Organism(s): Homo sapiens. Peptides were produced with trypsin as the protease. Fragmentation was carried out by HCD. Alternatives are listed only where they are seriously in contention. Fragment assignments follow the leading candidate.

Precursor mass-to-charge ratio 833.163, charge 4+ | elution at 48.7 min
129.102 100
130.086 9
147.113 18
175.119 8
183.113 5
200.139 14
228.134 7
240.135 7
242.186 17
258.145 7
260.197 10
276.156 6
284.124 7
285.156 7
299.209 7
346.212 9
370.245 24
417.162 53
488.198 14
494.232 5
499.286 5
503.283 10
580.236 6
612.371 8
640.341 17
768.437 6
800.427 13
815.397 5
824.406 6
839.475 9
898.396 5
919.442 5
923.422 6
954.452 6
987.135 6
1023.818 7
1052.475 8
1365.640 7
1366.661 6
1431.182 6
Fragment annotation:
m/z 147.113: y1 +K
m/z 276.156: y2 +E
m/z 503.283: y4 +NL
m/z 640.341: y5 +H
m/z 768.437: y6 +K
m/z 839.475: y7 +A
m/z 987.135: y24³⁺
m/z 242.186: b2 +LK
m/z 370.245: b3 +Q
m/z 129.102: y1-H2O
m/z 130.086: y1-NH3
m/z 258.145: y2-H2O
m/z 494.232: int HNLE
Best hit: LKQVEDEKNSFREQLEEEEEAKHNLEK selected as M+1
Confidence in the match: high
Lower-ranked matches: -
Formula: C141H226N40O53
Matched intensity: 49%
Backbone bonds with an ion: 8 of 26
Measured neutral mass: 3328.623 Da (M+1 peak)